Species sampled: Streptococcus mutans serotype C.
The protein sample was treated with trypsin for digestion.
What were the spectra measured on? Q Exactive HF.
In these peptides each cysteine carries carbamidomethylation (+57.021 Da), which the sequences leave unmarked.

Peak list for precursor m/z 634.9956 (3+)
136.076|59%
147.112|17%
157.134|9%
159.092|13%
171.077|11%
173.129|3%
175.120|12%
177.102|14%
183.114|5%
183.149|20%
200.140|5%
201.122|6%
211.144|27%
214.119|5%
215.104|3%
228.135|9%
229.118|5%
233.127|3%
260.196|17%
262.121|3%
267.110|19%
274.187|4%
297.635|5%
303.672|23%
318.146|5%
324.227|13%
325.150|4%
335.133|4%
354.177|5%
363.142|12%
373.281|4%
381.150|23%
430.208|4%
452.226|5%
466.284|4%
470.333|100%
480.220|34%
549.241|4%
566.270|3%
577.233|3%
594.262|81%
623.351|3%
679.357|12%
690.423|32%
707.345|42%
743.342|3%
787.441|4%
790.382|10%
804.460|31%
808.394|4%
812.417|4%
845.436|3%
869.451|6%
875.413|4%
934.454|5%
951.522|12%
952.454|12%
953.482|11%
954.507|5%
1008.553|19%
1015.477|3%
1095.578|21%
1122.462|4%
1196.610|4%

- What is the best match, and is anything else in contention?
  HENVNLTSGFNGYPLLK
Assignment confidence: 99%

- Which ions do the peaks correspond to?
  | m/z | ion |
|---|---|
| 136.076 | imm Y |
| 147.112 | y1 |
| 183.149 | internal PL-CO |
| 200.140 | internal NL-CO |
| 211.144 | internal PL |
| 214.119 | internal NV |
| 228.135 | internal NL |
| 260.196 | y2 |
| 267.110 | b2 |
| 297.635 | b5^2+ |
| 318.146 | internal GYP |
| 324.227 | internal PLL |
| 335.133 | internal NGY |
| 354.177 | b6^2+ |
| 363.142 | b3-H2O |
| 373.281 | y3 |
| 381.150 | b3 |
| 452.226 | a4 |
| 470.333 | y4 |
| 480.220 | b4 |
| 566.270 | a5 |
| 577.233 | b5-NH3 |
| 594.262 | b5 |
| 690.423 | y6 |
| 707.345 | b6 |
| 787.441 | y7-NH3 |
| 790.382 | b7-H2O |
| 804.460 | y7 |
| 808.394 | b7 |
| 951.522 | y8 |
| 952.454 | b9 |
| 1008.553 | y9 |
| 1095.578 | y10 |

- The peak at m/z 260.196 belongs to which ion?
  The annotation at m/z 260.196 is y2, which stands for the last 2 residues (LK), charge 1+.

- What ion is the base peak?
  The m/z 470.333 peak is y4, meaning the last 4 residues (PLLK), charge 1+.

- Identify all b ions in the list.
  b2, b3, b4, b5, b6, b7 and b9.

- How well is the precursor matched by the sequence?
  The mass error is +0.7 ppm, as the calculated m/z is 634.9951.